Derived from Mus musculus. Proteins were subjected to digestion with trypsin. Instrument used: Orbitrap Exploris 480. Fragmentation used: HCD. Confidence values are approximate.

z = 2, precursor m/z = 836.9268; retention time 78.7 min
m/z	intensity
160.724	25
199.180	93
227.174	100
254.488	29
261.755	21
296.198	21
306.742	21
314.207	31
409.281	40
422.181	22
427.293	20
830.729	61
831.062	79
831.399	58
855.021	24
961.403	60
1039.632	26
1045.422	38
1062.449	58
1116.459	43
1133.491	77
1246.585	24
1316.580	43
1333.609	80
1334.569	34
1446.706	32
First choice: ILISLATGNREEGGEN (90%)
Modified residues: none
Theoretical neutral mass: 1671.8428 Da
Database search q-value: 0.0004
Observed mass: 1671.839 Da
Order not shown by the fragments: G8-R10, E11-N16
Peak identities:
mz,ion
227.174,b2
199.180,a2
1333.609,y13
1133.491,y11
961.403,y9
1062.449,y10
1116.459,y11-NH3
1316.580,y13-NH3
409.281,b4-H2O
1045.422,y10-NH3
1446.706,y14
314.207,internal LIS
1039.632,b10
1246.585,y12
296.198,internal LIS-H2O
427.293,b4